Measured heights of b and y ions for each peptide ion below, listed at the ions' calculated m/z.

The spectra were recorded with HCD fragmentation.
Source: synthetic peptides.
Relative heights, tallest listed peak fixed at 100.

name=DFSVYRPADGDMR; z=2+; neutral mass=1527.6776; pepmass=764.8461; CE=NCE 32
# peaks
175.119  9 "y1"
263.103  4 "b2"
306.159  100 "y2"
350.135  5 "b3"
381.166  1 "y7++"
449.203  1 "b4"
478.208  17 "y4"
540.748  1 "y9++"
590.282  1 "y10++"
593.235  1 "y5"
612.266  1 "b5"
612.270  1 "b11++"
633.798  2 "y11++"
707.333  24 "y12++"
761.325  12 "y7"
768.367  6 "b6"
936.457  3 "b8"
1051.484  23 "b9"
1108.506  9 "b10"
1223.533  54 "b11"
1354.573  1 "b12"
END

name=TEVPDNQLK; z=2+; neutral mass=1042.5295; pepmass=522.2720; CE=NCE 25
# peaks
147.113  4 "y1"
231.098  78 "b2"
330.166  21 "b3"
357.693  13 "y6++"
407.227  16 "y7++"
502.298  2 "y4"
617.325  2 "y5"
714.378  100 "y6"
813.446  30 "y7"
END

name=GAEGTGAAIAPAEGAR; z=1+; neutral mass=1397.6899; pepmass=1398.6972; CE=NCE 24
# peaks
175.119  9 "y1"
303.178  100 "y3"
432.220  4 "y4"
600.310  18 "y6"
671.347  7 "y7"
799.394  10 "b10"
1096.527  7 "b13"
1141.596  91 "y13"
1224.585  9 "b15"
1270.639  6 "y14"
END

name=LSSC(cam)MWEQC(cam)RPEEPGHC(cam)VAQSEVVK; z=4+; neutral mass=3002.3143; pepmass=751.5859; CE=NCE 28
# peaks
147.113  23 "y1"
173.128  53 "y3++"
201.123  41 "b2"
246.181  13 "y2"
345.250  7 "y3"
448.186  5 "b4"
578.793  11 "y10++"
655.830  51 "y12++"
661.312  10 "y17+++"
703.998  17 "y18+++"
720.351  11 "y13++"
760.420  20 "y7"
809.039  100 "y20+++"
833.399  15 "y15++"
852.719  75 "y21+++"
859.488  15 "y8"
906.063  36 "y22+++"
935.073  99 "y23+++"
964.084  72 "y24+++"
1019.519  18 "y9"
1213.055  9 "y20++"
END

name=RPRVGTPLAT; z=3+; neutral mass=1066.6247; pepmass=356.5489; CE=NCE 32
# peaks
120.066  61 "y1"
191.103  9 "y2"
205.635  3 "b3++"
254.161  2 "b2"
255.169  1 "b4++"
283.680  4 "b5++"
304.187  2 "y3"
334.204  100 "b6++"
382.730  25 "b7++"
439.272  54 "b8++"
474.791  10 "b9++"
566.352  1 "b5"
667.400  1 "b6"
764.453  6 "b7"
877.537  3 "b8"
END

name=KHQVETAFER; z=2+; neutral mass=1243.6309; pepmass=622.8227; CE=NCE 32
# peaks
175.119  15 "y1"
266.161  16 "b2"
394.220  5 "b3"
451.230  4 "y3"
558.775  85 "y9++"
623.315  100 "y5"
752.357  18 "y6"
851.426  39 "y7"
979.484  63 "y8"
1070.526  3 "b9"
1116.543  13 "y9"
END

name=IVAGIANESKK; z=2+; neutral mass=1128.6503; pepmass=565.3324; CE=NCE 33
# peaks
147.113  25 "y1"
213.160  30 "b2"
284.197  4 "b3"
341.218  5 "b4"
423.738  13 "y8++"
459.256  16 "y9++"
508.790  12 "y10++"
605.325  6 "y5"
676.362  26 "y6"
789.446  13 "y7"
846.468  30 "y8"
917.505  100 "y9"
1016.573  18 "y10"
END